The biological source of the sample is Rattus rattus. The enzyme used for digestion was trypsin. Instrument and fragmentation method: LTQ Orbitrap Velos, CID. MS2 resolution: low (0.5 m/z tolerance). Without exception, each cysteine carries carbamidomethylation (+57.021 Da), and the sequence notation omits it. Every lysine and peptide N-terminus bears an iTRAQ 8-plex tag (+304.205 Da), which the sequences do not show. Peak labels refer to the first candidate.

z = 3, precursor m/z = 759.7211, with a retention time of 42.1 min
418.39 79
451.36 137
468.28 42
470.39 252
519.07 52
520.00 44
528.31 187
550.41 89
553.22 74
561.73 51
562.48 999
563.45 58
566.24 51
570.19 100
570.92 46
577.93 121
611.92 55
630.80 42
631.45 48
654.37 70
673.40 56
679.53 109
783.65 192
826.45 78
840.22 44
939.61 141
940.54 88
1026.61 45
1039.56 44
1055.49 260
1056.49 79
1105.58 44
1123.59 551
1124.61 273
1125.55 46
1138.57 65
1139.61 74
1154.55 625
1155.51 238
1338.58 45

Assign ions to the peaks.
451.36 (y1) | 468.28 (b1) | 470.39 (y5++) | 528.31 (b7++) | 550.41 (y2) | 562.48 (y7++) | 577.93 (b8++) | 611.92 (y8++) | 654.37 (b3) | 679.53 (y3) | 826.45 (b5) | 939.61 (y5) | 1026.61 (y6) | 1055.49 (b7) | 1056.49 (b7 iso1) | 1123.59 (y7) | 1124.61 (y7 iso1) | 1154.55 (b8) | 1155.51 (b8 iso1) | 1338.58 (b10)

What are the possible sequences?
- M(+31.99)DATANDVPSPYEVK | 90%

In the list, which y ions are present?
y1, y2, y3, y5, y6, y7 and y8.

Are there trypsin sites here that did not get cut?
None present.

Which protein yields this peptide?
Protein disulfide-isomerase A3 (Pdia3, P11598, Rattus norvegicus), residues 434 to 448.

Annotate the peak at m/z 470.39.
The ion y5++ accounts for m/z 470.39: the last 5 residues (PYEVK), charge 2+.